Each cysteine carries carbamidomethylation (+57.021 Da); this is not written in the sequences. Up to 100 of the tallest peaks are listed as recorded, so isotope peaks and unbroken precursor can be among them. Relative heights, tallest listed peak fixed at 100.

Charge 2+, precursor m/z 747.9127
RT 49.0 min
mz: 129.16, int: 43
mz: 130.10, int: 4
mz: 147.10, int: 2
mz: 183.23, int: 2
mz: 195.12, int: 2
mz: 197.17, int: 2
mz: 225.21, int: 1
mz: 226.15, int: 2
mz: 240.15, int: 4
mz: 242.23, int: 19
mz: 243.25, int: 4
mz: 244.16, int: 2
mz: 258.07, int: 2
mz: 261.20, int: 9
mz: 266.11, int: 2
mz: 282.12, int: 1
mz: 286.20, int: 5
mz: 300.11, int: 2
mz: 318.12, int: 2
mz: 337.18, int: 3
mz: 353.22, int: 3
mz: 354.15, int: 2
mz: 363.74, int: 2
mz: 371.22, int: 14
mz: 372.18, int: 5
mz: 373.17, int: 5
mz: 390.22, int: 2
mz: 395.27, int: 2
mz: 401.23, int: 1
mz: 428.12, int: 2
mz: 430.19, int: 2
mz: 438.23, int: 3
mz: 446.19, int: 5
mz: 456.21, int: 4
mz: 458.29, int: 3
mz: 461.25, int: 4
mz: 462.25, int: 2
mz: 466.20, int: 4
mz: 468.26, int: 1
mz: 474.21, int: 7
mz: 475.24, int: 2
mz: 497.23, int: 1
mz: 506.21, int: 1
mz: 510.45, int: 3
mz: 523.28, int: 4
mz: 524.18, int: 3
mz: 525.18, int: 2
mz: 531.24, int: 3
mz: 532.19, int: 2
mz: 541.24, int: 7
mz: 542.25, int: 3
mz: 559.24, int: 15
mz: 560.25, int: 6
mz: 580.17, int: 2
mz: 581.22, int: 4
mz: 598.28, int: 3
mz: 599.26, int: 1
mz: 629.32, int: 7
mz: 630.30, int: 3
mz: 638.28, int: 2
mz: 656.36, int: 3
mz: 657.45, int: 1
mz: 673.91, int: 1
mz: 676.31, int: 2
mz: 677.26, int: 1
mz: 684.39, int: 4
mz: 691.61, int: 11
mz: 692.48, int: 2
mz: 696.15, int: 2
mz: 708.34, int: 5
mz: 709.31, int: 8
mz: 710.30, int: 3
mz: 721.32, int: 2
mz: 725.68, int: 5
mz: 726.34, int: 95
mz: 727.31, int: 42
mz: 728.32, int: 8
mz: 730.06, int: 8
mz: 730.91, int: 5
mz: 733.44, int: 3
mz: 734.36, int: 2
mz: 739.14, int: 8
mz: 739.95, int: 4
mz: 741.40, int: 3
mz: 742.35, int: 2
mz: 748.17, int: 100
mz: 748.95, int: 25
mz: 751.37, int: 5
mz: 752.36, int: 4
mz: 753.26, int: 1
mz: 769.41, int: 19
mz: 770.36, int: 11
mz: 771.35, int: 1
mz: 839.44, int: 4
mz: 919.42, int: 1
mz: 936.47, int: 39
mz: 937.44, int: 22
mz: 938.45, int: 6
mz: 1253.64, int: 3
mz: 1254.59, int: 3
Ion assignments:
129.16  y1-H2O
147.10  y1
242.23  b2
261.20  y2
353.22  b3-H2O
371.22  b3
390.22  y3
430.19  a4
458.29  b4
461.25  y4
531.24  a5
541.24  b5-H2O
559.24  b5
560.25  b5 M+1
629.32  y6
630.30  y6 M+1
656.36  b6
657.45  b6 M+1
691.61  y13++
708.34  y7-H2O
709.31  y7-NH3
710.30  y7-NH3 M+1
726.34  y7
727.31  y7 M+1
739.14  parent-H2O++
741.40  a7
751.37  b7-H2O
769.41  b7
770.36  b7 M+1
839.44  y8
936.47  y9
937.44  y9 M+1
1253.64  y12
1254.59  y12 M+1
Potential peptides:
- LKESTPIPPAAENK | 99%
Modifications: none
Molecular formula: C66H111N17O22
Theoretical neutral mass: 1493.8090 Da
Precursor mass error: +1.3 ppm
Explained intensity: 58%
Bond coverage: 12 of 13
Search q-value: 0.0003
Neutral mass: 1493.811 Da

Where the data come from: The digest was prepared with trypsin. Spectra were acquired by HCD fragmentation. Fragments were measured at unit resolution, so match them within 0.5 m/z.